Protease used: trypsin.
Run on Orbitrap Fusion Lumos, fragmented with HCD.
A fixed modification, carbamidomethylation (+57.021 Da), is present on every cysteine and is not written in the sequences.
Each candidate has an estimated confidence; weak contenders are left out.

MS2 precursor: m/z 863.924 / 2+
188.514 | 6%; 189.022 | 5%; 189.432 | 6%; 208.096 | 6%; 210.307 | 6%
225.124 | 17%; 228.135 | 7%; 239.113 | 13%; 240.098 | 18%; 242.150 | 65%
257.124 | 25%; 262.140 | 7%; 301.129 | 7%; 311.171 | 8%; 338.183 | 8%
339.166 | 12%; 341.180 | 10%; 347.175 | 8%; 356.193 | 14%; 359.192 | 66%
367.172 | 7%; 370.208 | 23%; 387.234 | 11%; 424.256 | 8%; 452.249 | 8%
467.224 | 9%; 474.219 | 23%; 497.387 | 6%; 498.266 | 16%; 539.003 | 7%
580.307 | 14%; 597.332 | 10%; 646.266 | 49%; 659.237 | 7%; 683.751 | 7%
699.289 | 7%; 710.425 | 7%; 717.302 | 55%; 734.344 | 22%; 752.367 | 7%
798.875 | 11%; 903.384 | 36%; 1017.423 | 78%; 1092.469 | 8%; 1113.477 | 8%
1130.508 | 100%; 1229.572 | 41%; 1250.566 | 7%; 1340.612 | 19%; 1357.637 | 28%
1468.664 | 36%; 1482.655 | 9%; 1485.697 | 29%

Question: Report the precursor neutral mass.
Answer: 1725.833 Da. Working: subtract the proton mass 1.00728 from the m/z, then multiply by 2.

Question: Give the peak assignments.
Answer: 225.124: b2-NH3; 228.135: int(QV); 242.150: b2; 257.124: int(QQ); 262.140: y2; 301.129: int(NW); 341.180: y3-H2O; 356.193: int(QQV); 359.192: y3; 370.208: b3; 474.219: y4; 498.266: b4; 580.307: b5-NH3; 597.332: b5; 646.266: y6; 699.289: y7-H2O; 710.425: b6; 717.302: y7; 734.344: y13-H2O^2; 798.875: y14-NH3^2; 903.384: y8; 1017.423: y9; 1113.477: y10-NH3; 1130.508: y10; 1229.572: y11; 1340.612: y12-NH3; 1357.637: y12; 1468.664: y13-NH3; 1485.697: y13

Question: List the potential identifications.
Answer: {"LQQQVINWAGDDPDK": "99%"}

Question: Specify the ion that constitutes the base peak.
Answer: The peak at m/z 1130.508 is y10: the last 10 residues (INWAGDDPDK), charge 1+.

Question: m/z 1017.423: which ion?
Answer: The ion y9 gives the peak at m/z 1017.423; it corresponds to the last 9 residues (NWAGDDPDK), charge 1+.

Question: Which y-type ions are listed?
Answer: y2, y3, y4, y6, y7, y8, y9, y10, y11, y12 and y13.